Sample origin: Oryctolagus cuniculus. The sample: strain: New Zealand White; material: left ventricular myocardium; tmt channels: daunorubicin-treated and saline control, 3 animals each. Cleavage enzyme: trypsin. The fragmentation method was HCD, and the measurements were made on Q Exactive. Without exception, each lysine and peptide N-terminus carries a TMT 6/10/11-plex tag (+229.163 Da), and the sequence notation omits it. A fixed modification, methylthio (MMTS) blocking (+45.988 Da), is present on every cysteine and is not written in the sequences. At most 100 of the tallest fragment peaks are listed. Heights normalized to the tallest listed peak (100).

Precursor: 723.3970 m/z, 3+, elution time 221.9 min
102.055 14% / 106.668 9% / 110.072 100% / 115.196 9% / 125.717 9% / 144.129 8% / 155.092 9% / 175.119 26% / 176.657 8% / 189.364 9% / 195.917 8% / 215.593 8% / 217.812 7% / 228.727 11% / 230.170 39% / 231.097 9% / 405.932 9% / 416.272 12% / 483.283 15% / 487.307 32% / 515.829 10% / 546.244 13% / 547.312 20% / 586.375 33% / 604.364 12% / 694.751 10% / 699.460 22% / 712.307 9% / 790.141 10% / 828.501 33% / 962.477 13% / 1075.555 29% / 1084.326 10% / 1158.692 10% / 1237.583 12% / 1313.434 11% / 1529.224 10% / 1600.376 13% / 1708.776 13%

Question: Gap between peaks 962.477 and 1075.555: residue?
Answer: The distance between the peaks is 113.078, which fits the residue mass of leucine or isoleucine (L/I), 113.084.

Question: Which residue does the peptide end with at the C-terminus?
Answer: Arginine (R)

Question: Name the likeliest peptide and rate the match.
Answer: SVAVLEHQLTEVEETVR, 0.99

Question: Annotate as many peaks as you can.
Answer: 110.07 = imm H, 230.17 = tag ion, 586.38 = b(4), 828.50 = b(6), 487.31 = b(3), 1075.56 = y(9), 175.12 = y(1), 699.46 = b(5), 547.31 = b(8)++, 483.28 = b(7)++, 102.06 = imm E, 962.48 = y(8), 416.27 = b(2), 231.10 = int(TE)

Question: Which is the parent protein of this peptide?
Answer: Tripartite motif-containing protein 72 (TRIM72, Q1XH18), residues 150 to 166.

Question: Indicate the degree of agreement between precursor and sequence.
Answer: Since the calculated m/z is 723.3969, the error works out to +0.2 ppm.

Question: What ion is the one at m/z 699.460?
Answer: At m/z 699.460 the ion is b(5), which denotes the first 5 residues (SVAVL), charge 1+.

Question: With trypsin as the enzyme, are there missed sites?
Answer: None present.